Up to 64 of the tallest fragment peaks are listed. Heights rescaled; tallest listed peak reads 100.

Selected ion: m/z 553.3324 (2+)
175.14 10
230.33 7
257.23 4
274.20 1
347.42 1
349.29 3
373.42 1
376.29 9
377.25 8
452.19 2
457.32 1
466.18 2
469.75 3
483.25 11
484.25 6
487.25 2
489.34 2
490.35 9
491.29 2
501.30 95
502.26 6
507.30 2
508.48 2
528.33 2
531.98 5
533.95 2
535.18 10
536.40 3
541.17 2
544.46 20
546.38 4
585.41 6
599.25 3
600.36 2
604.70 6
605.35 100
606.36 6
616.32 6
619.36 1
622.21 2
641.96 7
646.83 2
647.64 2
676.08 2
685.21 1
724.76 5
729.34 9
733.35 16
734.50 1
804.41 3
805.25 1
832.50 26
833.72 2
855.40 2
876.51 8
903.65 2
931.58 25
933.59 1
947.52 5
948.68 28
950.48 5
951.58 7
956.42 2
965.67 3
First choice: [TMT6plex]-FLDQVVR, 0.99
Modified residues: a TMT 6/10/11-plex tag on the N-terminus; Molecular formula: C48[13C]4H85N12[15N]O13; Calculated mass: 1104.6494 Da; Share of listed intensity explained: 66%; Cleavages seen: 6 of 6; Organism: Paratrimastix pyriformis; Observed mass: 1104.650 Da; Specificity: one end was not made by the enzyme
Fragment ions:
mz,ion
175.14,y1+
274.20,y2+
501.30,y4+
616.32,y5+
729.34,y6+
377.25,b1+
490.35,b2+
605.35,b3+
733.35,b4+
832.50,b5+
931.58,b6+
257.23,y2-NH3+
599.25,y5-NH3+
349.29,a1+
544.46,prec-H2O++
491.29,b2+ isotope
502.26,y4+ isotope
606.36,b3+ isotope
734.50,b4+ isotope

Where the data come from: Source species: Paratrimastix pyriformis. Sample conditions: material: cells; tmt channels: differential centrifugation subcellular fractions (LOPIT). Digested with trypsin. Instrument: Orbitrap Fusion; fragmentation: CID. The fragment scans are low resolution (about ±0.5 m/z).